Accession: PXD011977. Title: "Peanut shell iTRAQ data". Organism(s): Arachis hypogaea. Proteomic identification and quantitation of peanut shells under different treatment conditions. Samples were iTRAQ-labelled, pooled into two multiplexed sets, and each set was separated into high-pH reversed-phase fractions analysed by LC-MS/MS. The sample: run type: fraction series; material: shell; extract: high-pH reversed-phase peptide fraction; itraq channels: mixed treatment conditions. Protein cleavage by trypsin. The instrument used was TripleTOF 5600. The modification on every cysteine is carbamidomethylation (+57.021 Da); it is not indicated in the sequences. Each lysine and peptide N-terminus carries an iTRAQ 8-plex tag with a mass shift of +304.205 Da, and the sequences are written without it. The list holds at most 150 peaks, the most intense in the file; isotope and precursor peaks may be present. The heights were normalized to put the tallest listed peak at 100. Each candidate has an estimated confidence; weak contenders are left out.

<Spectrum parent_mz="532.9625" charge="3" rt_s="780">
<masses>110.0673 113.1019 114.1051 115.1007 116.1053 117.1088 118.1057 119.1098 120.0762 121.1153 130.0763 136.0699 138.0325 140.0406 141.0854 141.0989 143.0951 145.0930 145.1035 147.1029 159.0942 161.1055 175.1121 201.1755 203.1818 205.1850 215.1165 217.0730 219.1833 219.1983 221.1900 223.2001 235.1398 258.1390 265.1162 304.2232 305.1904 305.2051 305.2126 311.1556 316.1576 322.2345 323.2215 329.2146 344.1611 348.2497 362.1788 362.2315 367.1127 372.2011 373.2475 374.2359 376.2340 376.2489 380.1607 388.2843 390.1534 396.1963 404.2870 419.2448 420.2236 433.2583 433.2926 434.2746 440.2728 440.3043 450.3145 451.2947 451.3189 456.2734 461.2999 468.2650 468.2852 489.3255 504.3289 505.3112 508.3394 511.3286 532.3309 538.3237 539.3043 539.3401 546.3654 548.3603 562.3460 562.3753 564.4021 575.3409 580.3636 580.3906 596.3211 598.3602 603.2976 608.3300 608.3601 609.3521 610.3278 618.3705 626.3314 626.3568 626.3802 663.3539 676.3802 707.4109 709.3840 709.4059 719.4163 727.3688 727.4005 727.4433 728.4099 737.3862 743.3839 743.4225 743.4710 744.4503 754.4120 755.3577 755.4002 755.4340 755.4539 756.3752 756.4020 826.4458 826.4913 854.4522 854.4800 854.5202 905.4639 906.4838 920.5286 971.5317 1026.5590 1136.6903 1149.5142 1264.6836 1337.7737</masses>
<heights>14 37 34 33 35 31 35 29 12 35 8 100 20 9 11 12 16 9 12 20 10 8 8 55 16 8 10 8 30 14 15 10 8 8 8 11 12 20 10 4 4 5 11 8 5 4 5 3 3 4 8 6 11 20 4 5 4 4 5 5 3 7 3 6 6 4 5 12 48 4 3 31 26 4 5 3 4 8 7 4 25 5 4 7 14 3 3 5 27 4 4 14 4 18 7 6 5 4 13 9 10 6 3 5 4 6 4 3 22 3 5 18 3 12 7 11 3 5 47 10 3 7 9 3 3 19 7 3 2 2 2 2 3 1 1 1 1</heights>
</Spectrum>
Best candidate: YASEVYEK
ID confidence: 0.99
Also possible: n/a
Calculated monoisotopic mass: 1595.8656 Da; Mass error: +0.0 ppm; Intensity explained: 37%; Bonds covered: 7 of 7; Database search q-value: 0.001; Observed mass: 1595.866 Da; Stretches of unproven order: none
Identified fragments: 451.3189 is y1, 580.3636 is y2, 743.4225 is y3, 971.5317 is y5, 468.2852 is b1, 539.3043 is b2, 626.3568 is b3, 755.4002 is b4, 854.4522 is b5, 562.3460 is y2-H2O, 608.3300 is b3-H2O, 737.3862 is b4-H2O, 440.2728 is a1, 511.3286 is a2, 598.3602 is a3, 727.4005 is a4, 305.2126 is cleaved tag, 113.1019 is reporter, 114.1051 is reporter, 116.1053 is reporter, 117.1088 is reporter, 118.1057 is reporter, 119.1098 is reporter, 121.1153 is reporter, 728.4099 is a4 isotope